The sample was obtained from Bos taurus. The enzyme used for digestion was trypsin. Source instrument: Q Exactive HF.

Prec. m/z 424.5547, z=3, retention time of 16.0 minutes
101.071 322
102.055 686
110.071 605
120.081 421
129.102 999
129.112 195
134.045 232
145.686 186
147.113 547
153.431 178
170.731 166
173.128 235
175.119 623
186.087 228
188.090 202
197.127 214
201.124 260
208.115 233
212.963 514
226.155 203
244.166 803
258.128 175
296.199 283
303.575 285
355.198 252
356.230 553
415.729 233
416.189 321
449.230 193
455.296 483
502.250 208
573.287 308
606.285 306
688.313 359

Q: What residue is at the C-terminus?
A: It is lysine (K).

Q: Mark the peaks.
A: y1 +K = 147.11; y2 +P = 244.17; y4 +EE = 502.25; y5 +A = 573.29; y6 +D = 688.31; b4 = 356.23; b5 +V = 455.30; y1-H2O = 129.10; y2-H2O = 226.16; y3-H2O = 355.20; b3-H2O²⁺ = 120.08; imm E = 102.06

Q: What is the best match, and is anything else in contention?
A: KGAVVEDAEEPK (99%)

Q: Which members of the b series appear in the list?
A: b4 and b5.

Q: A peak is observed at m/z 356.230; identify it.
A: m/z 356.230: b4, the first 4 residues (KGAV), charge 1+.

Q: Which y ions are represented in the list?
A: y1, y2, y4, y5 and y6.

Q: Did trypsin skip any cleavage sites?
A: n = 1; after K1.